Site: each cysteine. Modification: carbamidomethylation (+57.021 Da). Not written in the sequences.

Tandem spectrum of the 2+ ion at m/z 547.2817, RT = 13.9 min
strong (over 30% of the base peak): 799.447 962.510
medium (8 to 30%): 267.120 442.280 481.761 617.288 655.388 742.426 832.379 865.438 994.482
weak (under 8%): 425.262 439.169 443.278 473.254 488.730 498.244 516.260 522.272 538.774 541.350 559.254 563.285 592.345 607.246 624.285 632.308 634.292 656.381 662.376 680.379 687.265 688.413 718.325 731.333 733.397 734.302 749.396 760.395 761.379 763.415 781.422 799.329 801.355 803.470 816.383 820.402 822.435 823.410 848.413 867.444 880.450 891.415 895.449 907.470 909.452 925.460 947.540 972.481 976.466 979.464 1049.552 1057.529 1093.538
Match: MYGSNVPVAR
Confidence: 99%
Mods: none
Molecular formula: C47H76N14O14S
Backbone bonds with an ion: 7 of 9
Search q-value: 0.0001
Precursor neutral mass: 1092.549 Da
Identified fragments: y8+ (799.447), y9+ (962.510), y4+ (442.280), y7+ (742.426), y9++ (481.761), a2+ (267.120), y6+ (655.388), y5+ (541.350), prec-NH3++ (538.774), b7-H2O+ (731.333), b4+ (439.169), y9-NH3++ (473.254), b8+ (848.413)

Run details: Species sampled: Phytophthora nicotianae. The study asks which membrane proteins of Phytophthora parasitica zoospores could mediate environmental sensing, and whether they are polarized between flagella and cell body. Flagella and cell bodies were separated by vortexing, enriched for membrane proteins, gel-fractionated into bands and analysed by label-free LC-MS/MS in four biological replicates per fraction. Recorded for this sample: material: zoospore flagella membrane fraction; time: zoospore stage; medium: V8 liquid medium, then 2% water agar for 7 days, zoospores released in water; extract: membrane-enriched (Mem-PER), SDS-PAGE gel band in-gel tryptic digest. Protein cleavage by trypsin. Run on timsTOF Pro.